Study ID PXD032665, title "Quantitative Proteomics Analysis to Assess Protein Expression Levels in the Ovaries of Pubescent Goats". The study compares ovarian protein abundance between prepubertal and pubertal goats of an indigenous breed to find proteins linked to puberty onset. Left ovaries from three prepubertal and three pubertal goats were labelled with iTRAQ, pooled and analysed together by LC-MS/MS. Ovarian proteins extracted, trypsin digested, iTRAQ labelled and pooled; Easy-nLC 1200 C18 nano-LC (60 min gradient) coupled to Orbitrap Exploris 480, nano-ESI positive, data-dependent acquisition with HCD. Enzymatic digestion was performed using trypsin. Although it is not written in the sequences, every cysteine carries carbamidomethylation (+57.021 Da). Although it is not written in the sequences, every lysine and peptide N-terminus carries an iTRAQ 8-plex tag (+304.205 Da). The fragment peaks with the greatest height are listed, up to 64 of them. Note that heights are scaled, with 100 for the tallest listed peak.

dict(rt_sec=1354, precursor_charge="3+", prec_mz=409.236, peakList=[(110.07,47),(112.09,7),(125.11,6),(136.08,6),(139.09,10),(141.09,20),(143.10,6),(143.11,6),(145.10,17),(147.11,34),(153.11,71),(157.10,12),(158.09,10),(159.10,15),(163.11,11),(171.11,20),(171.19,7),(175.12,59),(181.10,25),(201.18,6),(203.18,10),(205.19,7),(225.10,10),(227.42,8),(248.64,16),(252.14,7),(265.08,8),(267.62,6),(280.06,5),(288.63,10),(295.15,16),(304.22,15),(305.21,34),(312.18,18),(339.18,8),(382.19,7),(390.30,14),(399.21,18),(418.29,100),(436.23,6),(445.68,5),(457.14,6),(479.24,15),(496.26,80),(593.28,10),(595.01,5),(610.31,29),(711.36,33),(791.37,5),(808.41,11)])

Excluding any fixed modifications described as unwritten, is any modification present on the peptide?
No, none.

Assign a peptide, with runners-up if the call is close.
IPTNPSHR
Assignment confidence: 0.99
Competing matches: none found

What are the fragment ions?
418.29 [b1], 496.26 [y4], 175.12 [y1], 110.07 [immonium H], 711.36 [y6], 610.31 [y5], 399.21 [y3], 312.18 [y2], 248.64 [y4++], 295.15 [y2-NH3], 479.24 [y4-NH3], 808.41 [y7], 225.10 [int. SH], 158.09 [y1-NH3], 593.28 [y5-NH3], 382.19 [y3-NH3], 112.09 [immonium R-NH3]

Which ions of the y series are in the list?
y1, y2, y3, y4, y5, y6 and y7.

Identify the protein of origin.
EGF-containing fibulin-like extracellular matrix protein 1 (EFEMP1, A0A452FHB5), residues 154 to 161; it is shared, with other genes numbering 1.

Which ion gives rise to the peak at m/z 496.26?
That's y4 at m/z 496.26, in other words the last 4 residues (PSHR), charge 1+.